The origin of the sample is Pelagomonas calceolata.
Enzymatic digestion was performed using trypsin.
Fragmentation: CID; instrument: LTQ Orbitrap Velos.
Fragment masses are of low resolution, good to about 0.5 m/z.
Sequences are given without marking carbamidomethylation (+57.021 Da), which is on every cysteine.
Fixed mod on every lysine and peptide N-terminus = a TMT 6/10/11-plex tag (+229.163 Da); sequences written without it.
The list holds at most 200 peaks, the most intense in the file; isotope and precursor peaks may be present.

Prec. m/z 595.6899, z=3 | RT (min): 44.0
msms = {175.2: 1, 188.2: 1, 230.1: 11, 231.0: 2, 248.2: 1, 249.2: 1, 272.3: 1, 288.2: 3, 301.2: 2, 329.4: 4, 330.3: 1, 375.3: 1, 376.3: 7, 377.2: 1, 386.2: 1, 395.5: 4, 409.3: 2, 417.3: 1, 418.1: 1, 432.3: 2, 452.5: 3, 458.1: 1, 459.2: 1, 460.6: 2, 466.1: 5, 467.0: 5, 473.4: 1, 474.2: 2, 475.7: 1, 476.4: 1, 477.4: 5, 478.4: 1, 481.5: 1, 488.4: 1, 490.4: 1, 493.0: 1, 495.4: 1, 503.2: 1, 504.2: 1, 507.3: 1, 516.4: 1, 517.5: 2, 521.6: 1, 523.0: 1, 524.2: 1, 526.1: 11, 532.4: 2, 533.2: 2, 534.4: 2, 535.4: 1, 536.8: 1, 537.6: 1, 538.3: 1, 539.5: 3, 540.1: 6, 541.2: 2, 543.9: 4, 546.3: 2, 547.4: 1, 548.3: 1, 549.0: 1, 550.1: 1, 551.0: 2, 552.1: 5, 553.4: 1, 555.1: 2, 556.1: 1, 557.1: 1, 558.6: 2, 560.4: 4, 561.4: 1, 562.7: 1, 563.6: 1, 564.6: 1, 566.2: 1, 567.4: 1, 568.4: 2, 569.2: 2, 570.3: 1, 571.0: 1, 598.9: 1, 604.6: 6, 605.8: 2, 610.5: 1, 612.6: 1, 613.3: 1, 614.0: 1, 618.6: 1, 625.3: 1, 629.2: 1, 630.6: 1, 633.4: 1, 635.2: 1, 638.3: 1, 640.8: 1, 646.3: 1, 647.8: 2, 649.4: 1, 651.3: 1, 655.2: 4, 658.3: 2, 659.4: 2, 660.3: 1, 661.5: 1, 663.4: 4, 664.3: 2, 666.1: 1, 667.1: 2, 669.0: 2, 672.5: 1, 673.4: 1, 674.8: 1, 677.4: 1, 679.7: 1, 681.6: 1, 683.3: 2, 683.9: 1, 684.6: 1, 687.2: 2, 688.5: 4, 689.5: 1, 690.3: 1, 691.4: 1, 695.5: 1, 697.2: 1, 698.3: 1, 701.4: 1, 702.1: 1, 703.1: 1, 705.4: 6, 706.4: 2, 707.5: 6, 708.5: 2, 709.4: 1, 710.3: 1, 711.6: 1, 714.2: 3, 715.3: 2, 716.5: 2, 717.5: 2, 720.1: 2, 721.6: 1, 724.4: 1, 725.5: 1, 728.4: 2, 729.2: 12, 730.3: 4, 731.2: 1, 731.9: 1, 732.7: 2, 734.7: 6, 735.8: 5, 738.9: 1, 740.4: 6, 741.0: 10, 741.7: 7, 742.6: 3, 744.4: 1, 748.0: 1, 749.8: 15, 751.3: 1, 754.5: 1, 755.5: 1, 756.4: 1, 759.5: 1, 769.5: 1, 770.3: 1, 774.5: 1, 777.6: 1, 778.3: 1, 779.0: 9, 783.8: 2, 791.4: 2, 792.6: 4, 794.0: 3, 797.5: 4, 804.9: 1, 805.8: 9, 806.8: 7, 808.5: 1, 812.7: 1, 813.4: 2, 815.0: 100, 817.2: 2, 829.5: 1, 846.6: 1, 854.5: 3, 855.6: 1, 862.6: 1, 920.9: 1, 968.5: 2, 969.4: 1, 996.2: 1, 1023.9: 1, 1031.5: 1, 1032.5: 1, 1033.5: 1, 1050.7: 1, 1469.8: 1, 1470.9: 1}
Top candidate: VMKNFETTK 99%
Theoretical neutral mass: 1784.0475 Da
Error: +0.2 ppm
Matched intensity: 14%
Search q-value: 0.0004
From protein: 60S ribosomal protein L36 (PECAL_3P20040, A0A8J2SPW6)
Taxon: Pelagomonas calceolata
Precursor neutral mass: 1784.048 Da
Stretches of unproven order: none
Fragment ions:
- y8^2+, 729.2
- y1, 376.3
- b6^2+, 604.6
- b8^2+, 705.4
- y4, 707.5
- b5^2+, 540.1
- y2, 477.4
- b1, 329.4
- y3-H2O, 560.4
- y7^2+, 663.4
- y5, 854.5
- b3^2+, 409.3
- a1, 301.2
- y4 M+1, 708.5
- y2 M+1, 478.4
- y1 M+1, 377.2
- y3-H2O M+1, 561.4
- y5 M+1, 855.6